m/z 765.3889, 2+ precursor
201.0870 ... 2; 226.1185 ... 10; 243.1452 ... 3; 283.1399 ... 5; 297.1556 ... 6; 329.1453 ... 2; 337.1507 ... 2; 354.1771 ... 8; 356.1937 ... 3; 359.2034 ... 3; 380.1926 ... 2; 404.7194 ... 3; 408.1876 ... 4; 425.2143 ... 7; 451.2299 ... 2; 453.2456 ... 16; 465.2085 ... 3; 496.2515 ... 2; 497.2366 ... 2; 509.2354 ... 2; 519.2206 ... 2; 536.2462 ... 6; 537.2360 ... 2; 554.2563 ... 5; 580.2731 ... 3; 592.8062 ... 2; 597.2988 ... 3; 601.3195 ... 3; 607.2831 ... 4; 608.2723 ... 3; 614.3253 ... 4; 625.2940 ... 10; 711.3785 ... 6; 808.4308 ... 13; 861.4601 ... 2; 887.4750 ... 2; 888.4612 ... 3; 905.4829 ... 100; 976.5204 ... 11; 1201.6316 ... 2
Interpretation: AEAGPQAPPPPGTPSR
Probability correct: 99%
Modifications: none
Calculated monoisotopic mass: 1528.7634 Da
Precursor mass error: -0.1 ppm
Explained intensity: 87%
Cleavages seen: 8 of 15
Precursor neutral mass: 1528.763 Da
Explained peaks:
201.0870 ... 2 = b2; 226.1185 ... 10 = internal PQ; 243.1452 ... 3 = unknown; 283.1399 ... 5 = internal GPQ; 297.1556 ... 6 = internal PQA; 329.1453 ... 2 = b4; 337.1507 ... 2 = unknown; 354.1771 ... 8 = internal AGPQ; 356.1937 ... 3 = unknown; 359.2034 ... 3 = y3; 380.1926 ... 2 = unknown; 404.7194 ... 3 = y8^2+; 408.1876 ... 4 = b5-H2O; 425.2143 ... 7 = unknown; 451.2299 ... 2 = unknown; 453.2456 ... 16 = y9^2+; 465.2085 ... 3 = unknown; 496.2515 ... 2 = unknown; 497.2366 ... 2 = unknown; 509.2354 ... 2 = unknown; 519.2206 ... 2 = unknown; 536.2462 ... 6 = b6-H2O; 537.2360 ... 2 = unknown; 554.2563 ... 5 = b6; 580.2731 ... 3 = unknown; 592.8062 ... 2 = y12-NH3^2+; 597.2988 ... 3 = y6-NH3; 601.3195 ... 3 = y12^2+; 607.2831 ... 4 = b7-H2O; 608.2723 ... 3 = b7-NH3; 614.3253 ... 4 = y6; 625.2940 ... 10 = b7; 711.3785 ... 6 = y7; 808.4308 ... 13 = y8; 861.4601 ... 2 = unknown; 887.4750 ... 2 = y9-H2O; 888.4612 ... 3 = y9-NH3; 905.4829 ... 100 = y9; 976.5204 ... 11 = y10; 1201.6316 ... 2 = y12

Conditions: Sample details: run type: standard. Fragment ions were generated by HCD. The sample consists of synthetic peptides.